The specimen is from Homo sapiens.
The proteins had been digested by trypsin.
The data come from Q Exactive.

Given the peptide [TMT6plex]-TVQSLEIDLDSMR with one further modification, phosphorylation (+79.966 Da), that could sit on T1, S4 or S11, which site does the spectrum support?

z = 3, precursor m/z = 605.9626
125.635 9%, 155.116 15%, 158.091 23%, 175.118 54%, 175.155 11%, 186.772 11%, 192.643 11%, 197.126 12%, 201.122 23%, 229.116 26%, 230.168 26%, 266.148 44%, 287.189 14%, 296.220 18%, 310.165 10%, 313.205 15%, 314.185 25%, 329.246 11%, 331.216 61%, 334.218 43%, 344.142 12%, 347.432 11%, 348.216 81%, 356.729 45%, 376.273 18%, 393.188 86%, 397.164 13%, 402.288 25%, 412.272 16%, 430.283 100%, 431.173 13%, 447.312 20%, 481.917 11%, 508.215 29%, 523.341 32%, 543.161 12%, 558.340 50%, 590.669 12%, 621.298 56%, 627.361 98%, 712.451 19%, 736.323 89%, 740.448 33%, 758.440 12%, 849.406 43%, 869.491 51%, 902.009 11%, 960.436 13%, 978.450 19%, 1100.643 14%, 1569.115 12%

Ion(s) b1+ at 331.216, b2+ at 430.283 and b3+ at 558.340: match for S4, no match for T1. On the basis of y3+ at 393.188, y5+ at 621.298 and y6+ at 736.323, the site that fits is S4, not S11. Localized to S4: [TMT6plex]-TVQS[Phospho]LEIDLDSMR.

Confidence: 0.99
Interpreted peaks:
- y1+, 175.118
- y3+, 393.188
- y4+, 508.215
- y5+, 621.298
- y6+, 736.323
- y7+, 849.406
- y8+, 978.450
- b1+, 331.216
- b2+, 430.283
- b3+, 558.340
- y1-NH3+, 158.091
- y8-H2O+, 960.436
- b2-H2O+, 412.272
- b4-H3PO4+, 627.361
- b5-H3PO4+, 740.448
- b6-H3PO4+, 869.491
- a2+, 402.288
- int. ID-CO, 201.122
- int. ID, 229.116
- int. DLD, 344.142
- int. DLDS, 431.173
- intact tag, 230.168